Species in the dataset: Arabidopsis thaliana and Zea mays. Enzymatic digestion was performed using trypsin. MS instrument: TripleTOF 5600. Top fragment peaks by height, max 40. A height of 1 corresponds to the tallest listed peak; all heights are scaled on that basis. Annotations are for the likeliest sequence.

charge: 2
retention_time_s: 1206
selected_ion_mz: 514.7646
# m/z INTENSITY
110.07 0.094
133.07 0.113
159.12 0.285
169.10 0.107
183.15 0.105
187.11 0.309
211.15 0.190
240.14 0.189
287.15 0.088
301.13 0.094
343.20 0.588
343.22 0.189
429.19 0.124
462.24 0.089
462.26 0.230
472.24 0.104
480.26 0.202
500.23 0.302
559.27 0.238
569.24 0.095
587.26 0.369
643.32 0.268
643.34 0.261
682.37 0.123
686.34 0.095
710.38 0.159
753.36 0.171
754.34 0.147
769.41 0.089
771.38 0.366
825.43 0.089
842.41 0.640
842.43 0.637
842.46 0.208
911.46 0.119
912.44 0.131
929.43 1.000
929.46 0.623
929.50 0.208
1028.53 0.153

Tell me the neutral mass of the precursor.
It comes to 1027.515 Da, via (m/z − 1.00728) × 2.

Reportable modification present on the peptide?
No.

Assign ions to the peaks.
y1 at 133.07; y3 at 343.20; y4 at 480.26; y5 at 643.32; y6 at 771.38; y7 at 842.43; y8 at 929.43; b2 at 187.11; b6 at 686.34; y4-H2O at 462.26; y6-NH3 at 754.34; y8-H2O at 911.46; y8-NH3 at 912.44; b2-H2O at 169.10; b3-H2O at 240.14; a2 at 159.12; parent at 1028.53; internal PI-CO at 183.15; internal PI at 211.15; internal YH at 301.13; internal QYH at 429.19; internal AQYH at 500.23; immonium H at 110.07

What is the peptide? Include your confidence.
VSAQYHPIN
How sure: very strong, 99%